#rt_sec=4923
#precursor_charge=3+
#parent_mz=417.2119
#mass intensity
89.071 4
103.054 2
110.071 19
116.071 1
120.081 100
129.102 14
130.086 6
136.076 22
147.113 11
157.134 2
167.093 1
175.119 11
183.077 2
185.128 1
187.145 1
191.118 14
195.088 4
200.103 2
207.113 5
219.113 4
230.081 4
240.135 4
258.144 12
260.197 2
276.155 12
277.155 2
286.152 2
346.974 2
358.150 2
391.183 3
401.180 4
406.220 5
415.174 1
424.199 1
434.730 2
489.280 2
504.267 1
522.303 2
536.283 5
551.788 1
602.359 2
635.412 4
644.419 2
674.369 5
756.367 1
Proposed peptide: FAYGHGLIDEK (high, 99%)
Theoretical neutral mass: 1248.6139 Da | Explained intensity: 77% | Source protein: Serine carboxypeptidase ctsa-1.1 (ctsa-1.1, P52717) | Species: Caenorhabditis elegans | Precursor neutral mass: 1248.614 Da | Stretches of unproven order: F1-A2, G6-L7
Peak assignments:
ion	m/z
y1	147.113
y2	276.155
y3	391.183
y4	504.267
y6	674.369
y7^2+	406.220
y8^2+	434.730
b2	219.113
y1-H2O	129.102
y1-NH3	130.086
y2-H2O	258.144
a2	191.118
internal-GH-CO	167.093
internal-GH	195.088
internal-YGH	358.150
internal-YGHG	415.174
H immonium	110.071
F immonium	120.081
Y immonium	136.076

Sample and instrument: The material is from Caenorhabditis elegans. Experimental condition: material: whole animals, neuronal proteins labelled by TurboID; genotype: pan-neuronal pkc-1(A160E) gain of function; pan-neuronal TurboID; time: young adult; extract: streptavidin-enriched proteins, total peptides. Proteolytic enzyme: trypsin. MS2 spectra: HCD, acquired on Q Exactive HF.